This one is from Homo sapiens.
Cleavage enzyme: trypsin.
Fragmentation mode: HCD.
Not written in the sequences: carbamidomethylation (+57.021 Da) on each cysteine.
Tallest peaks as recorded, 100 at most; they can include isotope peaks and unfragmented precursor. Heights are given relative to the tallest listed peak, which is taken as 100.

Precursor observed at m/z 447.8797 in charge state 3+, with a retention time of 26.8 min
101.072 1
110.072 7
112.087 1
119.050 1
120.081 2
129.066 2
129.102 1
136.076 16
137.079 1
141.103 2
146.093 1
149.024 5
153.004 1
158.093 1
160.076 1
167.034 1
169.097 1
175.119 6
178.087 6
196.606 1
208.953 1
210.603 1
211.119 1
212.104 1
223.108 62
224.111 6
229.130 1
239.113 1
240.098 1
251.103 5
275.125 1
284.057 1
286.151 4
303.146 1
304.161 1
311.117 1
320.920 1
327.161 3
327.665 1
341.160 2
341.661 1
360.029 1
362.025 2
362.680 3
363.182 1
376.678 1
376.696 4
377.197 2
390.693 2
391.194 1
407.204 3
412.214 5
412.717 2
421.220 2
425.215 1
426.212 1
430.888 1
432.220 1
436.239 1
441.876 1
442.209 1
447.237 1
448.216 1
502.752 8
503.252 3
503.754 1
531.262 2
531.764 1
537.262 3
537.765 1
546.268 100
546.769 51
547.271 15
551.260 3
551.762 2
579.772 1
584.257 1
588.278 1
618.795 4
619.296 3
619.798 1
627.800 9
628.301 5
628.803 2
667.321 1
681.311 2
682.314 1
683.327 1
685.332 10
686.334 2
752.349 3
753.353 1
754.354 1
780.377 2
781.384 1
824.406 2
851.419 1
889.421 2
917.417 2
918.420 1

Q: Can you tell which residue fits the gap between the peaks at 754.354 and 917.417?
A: The spacing comes out at 163.063. That corresponds to tyrosine (Y), residue mass 163.063.

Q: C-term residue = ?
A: Arginine, symbol R.

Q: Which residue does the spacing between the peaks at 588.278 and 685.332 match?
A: A residue mass of 97.053, that of proline (P), matches the observed gap of 97.054.

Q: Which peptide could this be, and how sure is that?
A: SYSYRPYSYR 99%

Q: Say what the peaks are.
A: 112.09 immonium R-NH3, 136.08 immonium Y, 137.08 immonium Y iso1, 158.09 y1-NH3, 175.12 y1, 223.11 a2, 224.11 a2 iso1, 251.10 b2, 407.20 y3-H2O, 412.21 y6-H2O 2+, 412.72 y6-H2O 2+ iso1, 421.22 y6 2+, 425.22 y3, 441.88 precursor-H2O 3+, 442.21 precursor-H2O 3+ iso1, 502.75 y7 2+, 503.25 y7 2+ iso1, 503.75 y7 2+ iso2, 537.26 y8-H2O 2+, 537.77 y8-H2O 2+ iso1, 546.27 y8 2+, 546.77 y8 2+ iso1, 547.27 y8 2+ iso2, 584.26 b9 2+, 588.28 y4, 618.80 y9-H2O 2+, 619.30 y9-H2O 2+ iso1, 619.80 y9-H2O 2+ iso2, 627.80 y9 2+, 628.30 y9 2+ iso1, 628.80 y9 2+ iso2, 667.32 y5-H2O, 685.33 y5, 686.33 y5 iso1, 754.35 b6, 824.41 y6-NH3, 889.42 a7, 917.42 b7, 918.42 b7 iso1